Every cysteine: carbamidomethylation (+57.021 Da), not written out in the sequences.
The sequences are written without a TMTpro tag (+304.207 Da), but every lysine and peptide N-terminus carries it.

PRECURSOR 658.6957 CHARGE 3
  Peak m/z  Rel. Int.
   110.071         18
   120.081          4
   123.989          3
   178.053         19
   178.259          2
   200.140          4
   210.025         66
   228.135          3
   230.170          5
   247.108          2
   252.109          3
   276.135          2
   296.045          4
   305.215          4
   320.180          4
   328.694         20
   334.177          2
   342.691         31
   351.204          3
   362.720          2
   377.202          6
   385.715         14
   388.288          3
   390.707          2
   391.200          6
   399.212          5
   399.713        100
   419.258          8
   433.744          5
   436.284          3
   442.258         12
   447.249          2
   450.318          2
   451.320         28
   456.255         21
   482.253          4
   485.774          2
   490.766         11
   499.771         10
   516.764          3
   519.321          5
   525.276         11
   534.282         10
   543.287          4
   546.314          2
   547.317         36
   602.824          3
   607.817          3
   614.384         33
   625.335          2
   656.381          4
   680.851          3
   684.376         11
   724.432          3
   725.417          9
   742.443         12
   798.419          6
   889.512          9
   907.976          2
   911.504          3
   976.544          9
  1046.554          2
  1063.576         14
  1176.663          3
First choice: NQHNISSFQYK
Confidence: very strong
Theoretical neutral mass: 1973.0616 Da; Mass error: +1.9 ppm; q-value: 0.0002; Protein match: Nebulette (Nebl, Q3UU58); Position in protein: 51-61; Taxon: Mus musculus; Observed mass: 1973.065 Da; Residues whose order the peaks leave open: none
Assigned peaks: b4²⁺ 399.713 | b2 547.317 | y2 614.384 | b3²⁺ 342.691 | y1 451.320 | b5²⁺ 456.255 | immonium H 110.071 | y6 1063.576 | y3 742.443 | b3 684.376 | b6-H2O²⁺ 490.766 | b7-H2O²⁺ 534.282 | b6²⁺ 499.771 | y5 976.544 | y4 889.512 | y3-NH3 725.417 | b1 419.258 | b4-NH3²⁺ 391.200 | b4 798.419 | a2 519.321 | a3 656.381 | b7²⁺ 543.287 | tag ion 305.215 | immonium F 120.081 | int. NI-CO 200.140 | b8-H2O²⁺ 607.817 | int. HN 252.109 | y3-H2O 724.432 | b5 911.504 | b9²⁺ 680.851 | int. NI 228.135 | y7 1176.663 | int. FQ 276.135 | b4-H2O²⁺ 390.707 | y6-NH3 1046.554 | b5-H2O²⁺ 447.249 | b3-NH3²⁺ 334.177

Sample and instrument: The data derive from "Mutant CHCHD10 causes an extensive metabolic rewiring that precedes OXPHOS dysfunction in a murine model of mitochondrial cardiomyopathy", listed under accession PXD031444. The sample material stems from Mus musculus. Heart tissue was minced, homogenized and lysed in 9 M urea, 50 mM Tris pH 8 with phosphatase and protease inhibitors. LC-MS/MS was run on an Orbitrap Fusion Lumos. Conditions of this sample: material: heart. The proteins underwent trypsin digestion. Peptides were fragmented with HCD and the spectra were recorded on Orbitrap Fusion Lumos.